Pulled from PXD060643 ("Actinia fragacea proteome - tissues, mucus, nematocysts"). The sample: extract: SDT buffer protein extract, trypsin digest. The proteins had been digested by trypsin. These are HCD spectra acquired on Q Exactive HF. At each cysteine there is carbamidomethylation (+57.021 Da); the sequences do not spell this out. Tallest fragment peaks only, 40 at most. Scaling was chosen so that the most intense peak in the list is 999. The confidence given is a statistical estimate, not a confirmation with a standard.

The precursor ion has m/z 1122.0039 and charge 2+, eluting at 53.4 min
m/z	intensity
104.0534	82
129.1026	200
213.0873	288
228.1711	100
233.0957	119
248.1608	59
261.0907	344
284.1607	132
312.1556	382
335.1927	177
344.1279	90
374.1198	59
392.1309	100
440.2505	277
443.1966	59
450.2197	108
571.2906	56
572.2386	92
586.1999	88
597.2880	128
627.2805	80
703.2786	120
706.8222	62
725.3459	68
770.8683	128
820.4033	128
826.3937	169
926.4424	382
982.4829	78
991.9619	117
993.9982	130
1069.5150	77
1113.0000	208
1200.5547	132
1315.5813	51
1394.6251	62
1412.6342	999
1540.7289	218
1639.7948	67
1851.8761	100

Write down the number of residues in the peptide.
The peptide has 20 residues.

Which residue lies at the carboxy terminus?
That is lysine (K).

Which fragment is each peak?
y2 +TK 248.1608 | y3 +S 335.1927 | y4 +D 450.2197 | y5 +F 597.2880 | y6 +Q 725.3459 | y7 +T 826.3937 | y9 +GV 982.4829 | y10 +S 1069.5150 | y11 +M 1200.5547 | y12 +D 1315.5813 | y13 +P 1412.6342 | y13(2+) 706.8222 | y14 +K 1540.7289 | y14(2+) 770.8683 | y15 +V 1639.7948 | y15(2+) 820.4033 | y17 +PD 1851.8761 | y17(2+) 926.4424 | y18(2+) +M 991.9619 | b2 +EM 261.0907 | b3 +M 392.1309 | b6 +PDV 703.2786 | y1-H2O 129.1026 | y13-H2O 1394.6251 | b3-H2O 374.1198 | b5-H2O 586.1999 | a2 233.0957 | precursor-H2O(2+) 1113.0000 | int PD 213.0873 | int VK 228.1711 | int PDV 312.1556 | int MPD 344.1279 | int PDVK 440.2505 | int MPDV 443.1966 | immonium M 104.0534

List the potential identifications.
EMMPDVKPDMSGVTQFDSTK (99%)

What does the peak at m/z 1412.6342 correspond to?
The annotation at m/z 1412.6342 is y13, which stands for the last 13 residues (PDMSGVTQFDSTK), charge 1+.